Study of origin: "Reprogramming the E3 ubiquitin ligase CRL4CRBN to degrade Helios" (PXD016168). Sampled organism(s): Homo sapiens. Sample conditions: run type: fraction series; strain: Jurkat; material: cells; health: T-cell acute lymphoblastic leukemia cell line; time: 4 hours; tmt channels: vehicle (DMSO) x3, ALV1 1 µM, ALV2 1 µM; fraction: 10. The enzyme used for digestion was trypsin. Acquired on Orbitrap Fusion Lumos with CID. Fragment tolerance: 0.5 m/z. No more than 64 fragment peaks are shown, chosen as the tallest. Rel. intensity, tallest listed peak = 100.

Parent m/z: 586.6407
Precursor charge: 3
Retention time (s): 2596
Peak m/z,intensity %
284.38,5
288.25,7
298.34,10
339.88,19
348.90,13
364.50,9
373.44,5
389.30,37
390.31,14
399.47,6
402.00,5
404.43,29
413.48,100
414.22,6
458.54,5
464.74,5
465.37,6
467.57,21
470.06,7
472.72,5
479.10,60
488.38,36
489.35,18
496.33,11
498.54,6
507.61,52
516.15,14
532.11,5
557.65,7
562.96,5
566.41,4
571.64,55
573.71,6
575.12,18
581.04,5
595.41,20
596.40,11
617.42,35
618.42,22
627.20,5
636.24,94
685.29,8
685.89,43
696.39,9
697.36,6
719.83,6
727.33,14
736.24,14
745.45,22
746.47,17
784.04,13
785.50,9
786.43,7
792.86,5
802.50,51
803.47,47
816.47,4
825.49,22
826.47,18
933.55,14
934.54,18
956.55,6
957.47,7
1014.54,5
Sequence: [+229.1629]-HEVTEMGQEVTLR (almost certain)
PTMs: a TMT 6/10/11-plex tag on the N-terminus
Chemical formula: C71[13C]4H125N20[15N]O25S
Theoretical neutral mass: 1756.8981 Da
Backbone bonds with an ion: 10 of 12
Precursor neutral mass: 1756.900 Da
Peak labels: y(2) 288.25, b(3)^2 298.34, b(4)^2 348.90, y(6)-H2O^2 364.50, y(6)^2 373.44, y(3) 389.30, y(7)^2 402.00, b(5)^2 413.48, y(8)^2 467.57, b(6)^2 479.10, y(4) 488.38, b(2) 496.33, b(7)^2 507.61, b(8)^2 571.64, b(3) 595.41, y(5) 617.42, b(9)^2 636.24, b(4) or y(12)^2 696.39, b(11)^2 736.24, y(6) 745.45, y(7)-NH3 785.50, y(7) 802.50, b(5) 825.49, y(8) 933.55, b(6) 956.55